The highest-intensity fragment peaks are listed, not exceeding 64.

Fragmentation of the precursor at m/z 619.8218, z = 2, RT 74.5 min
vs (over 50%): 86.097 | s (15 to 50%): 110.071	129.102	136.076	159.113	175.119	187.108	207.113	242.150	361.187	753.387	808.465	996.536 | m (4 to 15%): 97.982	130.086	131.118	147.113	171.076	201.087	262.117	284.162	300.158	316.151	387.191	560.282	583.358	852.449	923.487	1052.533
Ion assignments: y1 175.119, y7 753.387, y8 852.449, y9 923.487, y10 1052.533, b2 187.108, b3 316.151, b4 387.191, a2 159.113, internal VEA 300.158, imm Y 136.076
Best hit: SVEAVYTGGTVR, probability 90%
Molecular formula: C53H87N15O19 | Matched intensity: 34% | Cleavages seen: 5 of 11 | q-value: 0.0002 | Protein: U3 small nucleolar RNA-associated protein 13 C-terminal domain-containing protein (CELE_Y53C12B.1, O18215) | Residues: 13-24 | Precursor neutral mass: 1237.629 Da

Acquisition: The biological source of the sample is Caenorhabditis elegans. Young adult worms sonicated in PTS buffer; biotinylated proteins enriched on streptavidin agarose; reduced, alkylated, trypsin digested, detergent removed, C18 desalted. Sample details: material: whole animals, neuronal proteins labelled by TurboID; genotype: pkc-1(nj3) loss of function; pan-neuronal TurboID; time: young adult; extract: streptavidin-enriched proteins, total peptides. Proteins were subjected to digestion with trypsin. Instrument and fragmentation method: Q Exactive HF, HCD.